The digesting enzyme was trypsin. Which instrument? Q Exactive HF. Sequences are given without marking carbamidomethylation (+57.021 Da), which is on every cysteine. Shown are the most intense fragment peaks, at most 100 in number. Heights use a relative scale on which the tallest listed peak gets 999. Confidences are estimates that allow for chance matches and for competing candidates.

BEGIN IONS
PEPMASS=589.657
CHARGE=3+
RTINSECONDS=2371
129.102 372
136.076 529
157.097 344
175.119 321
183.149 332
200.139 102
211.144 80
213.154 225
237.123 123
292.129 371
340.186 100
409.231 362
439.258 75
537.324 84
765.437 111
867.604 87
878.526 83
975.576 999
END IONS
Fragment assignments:
y1 175.119
y3 409.231
y4 537.324
y6 765.437
y7 878.526
y8 975.576
b2 157.097
a2 129.102
int(PI-CO) 183.149
int(PI) 211.144
int(YQ) 292.129
int(PIE) 340.186
int(VPIE) 439.258
imm. Y 136.076
Peptide matches:
  VGGSTYQVPIEVKPHR - 90%
Mods: none
Formula: C79H127N23O23
Monoisotopic mass: 1765.9475 Da
Bonds covered: 7 of 15
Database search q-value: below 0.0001
Precursor neutral mass: 1765.949 Da
Residues the ladder does not order: V1-G2, G3-V8, E11-V12, P14-H15